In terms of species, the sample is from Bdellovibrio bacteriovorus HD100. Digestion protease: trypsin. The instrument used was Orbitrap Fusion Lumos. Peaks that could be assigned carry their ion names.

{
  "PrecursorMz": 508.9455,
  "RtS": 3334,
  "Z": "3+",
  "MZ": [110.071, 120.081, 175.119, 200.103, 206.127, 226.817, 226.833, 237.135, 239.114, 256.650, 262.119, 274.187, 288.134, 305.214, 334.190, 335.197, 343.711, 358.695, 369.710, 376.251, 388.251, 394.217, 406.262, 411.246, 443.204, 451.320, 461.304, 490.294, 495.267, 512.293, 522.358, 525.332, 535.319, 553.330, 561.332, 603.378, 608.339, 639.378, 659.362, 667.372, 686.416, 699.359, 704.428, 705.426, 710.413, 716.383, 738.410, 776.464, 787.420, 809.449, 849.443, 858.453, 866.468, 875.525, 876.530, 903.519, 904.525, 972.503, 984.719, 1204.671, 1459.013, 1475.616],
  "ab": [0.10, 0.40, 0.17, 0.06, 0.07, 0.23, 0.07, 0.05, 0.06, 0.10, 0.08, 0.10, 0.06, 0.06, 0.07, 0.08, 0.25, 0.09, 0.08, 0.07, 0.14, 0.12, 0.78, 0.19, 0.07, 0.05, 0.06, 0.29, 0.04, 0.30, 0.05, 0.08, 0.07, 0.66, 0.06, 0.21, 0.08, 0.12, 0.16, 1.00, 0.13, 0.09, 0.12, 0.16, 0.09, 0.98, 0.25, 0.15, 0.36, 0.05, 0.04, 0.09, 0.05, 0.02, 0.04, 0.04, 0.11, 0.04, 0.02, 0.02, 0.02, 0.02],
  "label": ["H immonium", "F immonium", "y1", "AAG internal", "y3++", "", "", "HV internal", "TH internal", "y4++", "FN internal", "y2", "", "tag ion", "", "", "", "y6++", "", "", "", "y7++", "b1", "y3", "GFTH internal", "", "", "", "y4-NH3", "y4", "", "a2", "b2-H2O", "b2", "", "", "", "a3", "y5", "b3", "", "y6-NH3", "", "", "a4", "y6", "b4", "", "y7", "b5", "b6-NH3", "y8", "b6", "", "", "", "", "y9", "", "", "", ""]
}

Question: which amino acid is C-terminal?
Arginine, written R.

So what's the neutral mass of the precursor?
The neutral mass is 1523.815 Da, from (m/z − 1.00728) × 3.

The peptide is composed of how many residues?
Its length is 11 residues.

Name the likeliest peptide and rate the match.
(tmtpro)-TFNAAGFTHVR (very high)

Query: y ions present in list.
y1, y2, y3, y4, y5, y6, y7, y8 and y9.

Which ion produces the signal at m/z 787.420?
m/z 787.420 represents y7, namely the last 7 residues (AGFTHVR), charge 1+.